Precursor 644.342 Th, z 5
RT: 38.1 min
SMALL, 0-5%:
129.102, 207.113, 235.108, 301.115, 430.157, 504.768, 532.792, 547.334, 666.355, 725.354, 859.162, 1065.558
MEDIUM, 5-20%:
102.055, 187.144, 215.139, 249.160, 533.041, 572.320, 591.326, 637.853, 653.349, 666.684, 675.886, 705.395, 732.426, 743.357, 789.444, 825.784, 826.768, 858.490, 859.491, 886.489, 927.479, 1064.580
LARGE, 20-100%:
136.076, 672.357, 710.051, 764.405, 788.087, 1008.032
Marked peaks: 102.06 is E immonium, 136.08 is Y immonium, 187.14 is a2, 207.11 is int. AY-CO, 215.14 is b2, 235.11 is int. AY, 301.12 is int. NGE, 430.16 is int. NGEE, 547.33 is y10(2+), 572.32 is y15(3+), 591.33 is y16(3+), 653.35 is y18(3+), 672.36 is y19(3+), 675.89 is y12(2+), 710.05 is y20(3+), 725.35 is b7-H2O, 732.43 is y13(2+), 743.36 is b7, 764.41 is y21(3+), 788.09 is y22(3+), 789.44 is y14(2+), 825.78 is y23(3+), 886.49 is y16(2+), 927.48 is b9, 1008.03 is y19(2+), 1064.58 is y20(2+)
First choice: LTNGEEVIAYIGGEGHNLQEHSIVLVRGGR [probable]
Calculated monoisotopic mass: 3216.6640 Da
From protein: Small ribosomal subunit protein uS12 (rpsL, B2UMU4)
Order not shown by the fragments: L1-T2, N3-V7, G13-E14, Q19-E20, H21-R30

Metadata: The sample derives from Akkermansia muciniphila ATCC BAA-835. Protease used: trypsin. Spectra were acquired by HCD fragmentation; the instrument was Orbitrap Exploris 480.